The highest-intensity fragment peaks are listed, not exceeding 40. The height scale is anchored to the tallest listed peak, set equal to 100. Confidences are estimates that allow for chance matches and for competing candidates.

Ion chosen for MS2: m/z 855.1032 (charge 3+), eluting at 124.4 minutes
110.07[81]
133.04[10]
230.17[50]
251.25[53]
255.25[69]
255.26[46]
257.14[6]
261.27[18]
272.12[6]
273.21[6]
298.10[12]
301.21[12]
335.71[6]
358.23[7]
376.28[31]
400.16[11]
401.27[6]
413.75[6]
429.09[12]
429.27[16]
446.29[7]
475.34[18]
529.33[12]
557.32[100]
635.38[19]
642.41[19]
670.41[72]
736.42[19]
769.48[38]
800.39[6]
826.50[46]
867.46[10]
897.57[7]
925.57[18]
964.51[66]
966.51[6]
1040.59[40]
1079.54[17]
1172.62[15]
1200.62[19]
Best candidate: (+229.16)-AGAQIVGVN(+0.98)C(+57.02)HFDPMTC(+57.02)VK(+229.16), 0.99
PTMs: a TMT 6/10/11-plex tag on the N-terminus, deamidation on N9, carbamidomethylation on C10, carbamidomethylation on C17 and a TMT 6/10/11-plex tag on K19; Calculated mass: 2562.2799 Da; Precursor mass error: +3.1 ppm; Explained intensity: 76%; Cleavages seen: 17 of 18; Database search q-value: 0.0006; Observed mass: 2562.288 Da; Residues the ladder does not order: H11-F12
What each peak is: 110.07 imm(H), 133.04 imm(C(cam)), 230.17 cleaved tag, 272.12 int GVN(+0.98), 273.21 a1, 298.10 int C(+57.02)H, 301.21 b1, 358.23 b2, 376.28 y1, 400.16 int HFD, 401.27 a3, 429.27 b3, 475.34 y2, 529.33 a4, 557.32 b4, 635.38 y3, 642.41 a5, 670.41 b5, 736.42 y4, 769.48 b6, 800.39 b13++, 826.50 b7, 867.46 y5, 897.57 a8, 925.57 b8, 964.51 y6, 1040.59 b9, 1079.54 y7, 1200.62 b10

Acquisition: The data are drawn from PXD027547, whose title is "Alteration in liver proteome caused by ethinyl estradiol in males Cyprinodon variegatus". The specimen is from Cyprinodon variegatus. Conditions of this sample: run type: fraction series; material: liver; sex: male; TMT mix: 5 ethinyl estradiol 100 ng/L pools and 5 solvent control (DMSO) pools; time: 7 days exposure. The digest was prepared with trypsin. Instrument | LTQ Orbitrap Elite.